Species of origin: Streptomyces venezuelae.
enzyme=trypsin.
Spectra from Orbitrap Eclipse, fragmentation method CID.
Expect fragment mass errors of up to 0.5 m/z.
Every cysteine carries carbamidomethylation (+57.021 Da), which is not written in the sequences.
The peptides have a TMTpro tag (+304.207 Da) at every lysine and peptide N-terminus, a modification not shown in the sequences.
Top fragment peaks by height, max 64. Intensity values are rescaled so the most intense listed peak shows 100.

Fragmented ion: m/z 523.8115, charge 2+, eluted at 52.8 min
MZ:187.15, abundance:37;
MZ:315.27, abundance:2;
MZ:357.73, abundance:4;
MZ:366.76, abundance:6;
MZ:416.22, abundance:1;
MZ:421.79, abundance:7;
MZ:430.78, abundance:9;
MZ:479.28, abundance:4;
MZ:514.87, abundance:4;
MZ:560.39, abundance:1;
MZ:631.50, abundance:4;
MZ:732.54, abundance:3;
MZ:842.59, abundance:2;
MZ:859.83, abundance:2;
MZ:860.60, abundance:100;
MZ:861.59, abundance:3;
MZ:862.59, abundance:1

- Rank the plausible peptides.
  IAAATQPA - very strong, 99%

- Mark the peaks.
  - 860.60: b6
- 187.15: y2
- 631.50: b4
- 514.87: prec-18(2+)
- 732.54: b5
- 861.59: b6 M+1
- 842.59: b6-18
- 315.27: y3

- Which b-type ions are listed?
  b4, b5 and b6.

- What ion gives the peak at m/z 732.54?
  Peak m/z 732.54 -> b5: the first 5 residues (IAAAT), charge 1+.